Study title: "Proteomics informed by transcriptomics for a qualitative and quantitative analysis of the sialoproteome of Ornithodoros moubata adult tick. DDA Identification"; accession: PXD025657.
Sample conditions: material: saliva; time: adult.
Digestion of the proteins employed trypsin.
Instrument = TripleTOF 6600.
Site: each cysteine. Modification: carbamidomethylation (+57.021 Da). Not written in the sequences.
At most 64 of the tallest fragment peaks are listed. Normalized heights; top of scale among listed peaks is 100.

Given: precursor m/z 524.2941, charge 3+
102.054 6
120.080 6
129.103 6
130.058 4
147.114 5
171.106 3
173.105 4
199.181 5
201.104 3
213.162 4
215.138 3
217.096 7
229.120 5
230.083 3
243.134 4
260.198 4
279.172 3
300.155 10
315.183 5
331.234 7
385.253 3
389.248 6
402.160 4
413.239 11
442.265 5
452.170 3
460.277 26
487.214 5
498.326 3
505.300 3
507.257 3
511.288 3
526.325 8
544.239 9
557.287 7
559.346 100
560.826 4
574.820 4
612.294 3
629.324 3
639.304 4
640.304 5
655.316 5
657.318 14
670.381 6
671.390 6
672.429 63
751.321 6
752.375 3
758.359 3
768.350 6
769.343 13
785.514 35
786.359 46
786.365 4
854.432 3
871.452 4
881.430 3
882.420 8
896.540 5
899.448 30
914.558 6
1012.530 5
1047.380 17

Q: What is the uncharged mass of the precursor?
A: Take the m/z, subtract 1.00728, multiply what remains by 3, and you get 1569.860 Da.

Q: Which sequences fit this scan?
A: DNKEGLELIVEAIK - 99%

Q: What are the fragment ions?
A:
147.114 → y1
260.198 → y2
331.234 → y3
460.277 → y4
559.346 → y5
672.429 → y6
785.514 → y7
914.558 → y8
487.214 → b4
544.239 → b5
657.318 → b6
786.365 → b7
899.448 → b8
1012.530 → b9
129.103 → y1-H2O
442.265 → y4-H2O
896.540 → y8-H2O
768.350 → b7-H2O
769.343 → b7-NH3
881.430 → b8-H2O
882.420 → b8-NH3
629.324 → a6
871.452 → a8
213.162 → int IV
215.138 → int LE-CO
229.120 → int VE
243.134 → int LE
300.155 → int EGL
413.239 → int GLEL
102.054 → immonium E

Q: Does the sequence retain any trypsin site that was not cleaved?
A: 1, C-terminal to K3.